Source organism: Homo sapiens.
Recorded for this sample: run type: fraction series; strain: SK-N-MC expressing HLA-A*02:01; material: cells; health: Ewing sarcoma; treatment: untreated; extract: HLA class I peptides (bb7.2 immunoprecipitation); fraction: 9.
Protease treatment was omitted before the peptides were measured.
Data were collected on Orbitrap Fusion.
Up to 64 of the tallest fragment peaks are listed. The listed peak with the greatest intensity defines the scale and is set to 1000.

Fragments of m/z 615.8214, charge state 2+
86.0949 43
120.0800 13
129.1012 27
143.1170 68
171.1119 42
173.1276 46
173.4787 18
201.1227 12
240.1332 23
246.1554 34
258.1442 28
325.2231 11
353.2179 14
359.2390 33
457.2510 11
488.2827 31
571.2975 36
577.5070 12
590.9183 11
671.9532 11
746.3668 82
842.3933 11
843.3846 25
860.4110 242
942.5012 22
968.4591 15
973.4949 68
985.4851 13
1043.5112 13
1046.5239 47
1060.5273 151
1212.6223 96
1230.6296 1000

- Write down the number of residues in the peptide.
  Its length is 11 residues.

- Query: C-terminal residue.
  Alanine, i.e. A.

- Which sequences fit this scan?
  {"GLSLNEEEIRA": "99%"}

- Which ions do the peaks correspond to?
  parent	1230.6296
y7	860.4110
y9	1060.5273
y6	746.3668
a2	143.1170
y8	973.4949
internal LS-CO	173.1276
imm. L/I	86.0949
b2	171.1119
b10++	571.2975
y2	246.1554
y3	359.2390
y4	488.2827
b3	258.1442
y7-NH3	843.3846
b3-H2O	240.1332
b9-NH3	968.4591
b4-H2O	353.2179
y9-NH3	1043.5112
b9	985.4851
internal LS	201.1227
y7-H2O	842.3933

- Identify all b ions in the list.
  b2, b3, b9 and b10.

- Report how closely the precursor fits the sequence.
  Error in ppm: +2.5 (calculated m/z 615.8199).

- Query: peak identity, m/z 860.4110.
  The annotation at m/z 860.4110 is y7, which stands for the last 7 residues (NEEEIRA), charge 1+.

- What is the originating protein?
  Syntenin-1 (SDCBP, O00560), residues 58 to 68.